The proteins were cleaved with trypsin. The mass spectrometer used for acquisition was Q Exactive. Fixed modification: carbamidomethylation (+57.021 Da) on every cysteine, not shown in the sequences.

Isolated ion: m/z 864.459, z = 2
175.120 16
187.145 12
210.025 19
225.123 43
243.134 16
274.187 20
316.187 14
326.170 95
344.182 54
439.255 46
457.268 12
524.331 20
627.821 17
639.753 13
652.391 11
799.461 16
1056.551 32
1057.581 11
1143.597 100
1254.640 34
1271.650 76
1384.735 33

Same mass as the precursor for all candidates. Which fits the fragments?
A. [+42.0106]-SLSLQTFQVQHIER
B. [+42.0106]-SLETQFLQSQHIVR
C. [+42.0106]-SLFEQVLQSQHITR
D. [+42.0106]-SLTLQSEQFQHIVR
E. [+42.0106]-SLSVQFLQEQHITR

[+42.0106]-SLTLQSEQFQHIVR, labeled D. Matched ions (b and y): 3 for A, 5 for B, 2 for C, 12 for D and 2 for E.

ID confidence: confident, 99%
Identified fragments:
* 175.120 = y1
* 225.123 = b2-H2O
* 243.134 = b2
* 274.187 = y2
* 316.187 = a3
* 326.170 = b3-H2O
* 344.182 = b3
* 439.255 = b4-H2O
* 457.268 = b4
* 524.331 = y4
* 627.821 = y10-NH3(2+)
* 652.391 = y5
* 799.461 = y6
* 1056.551 = y8
* 1143.597 = y9
* 1271.650 = y10
* 1384.735 = y11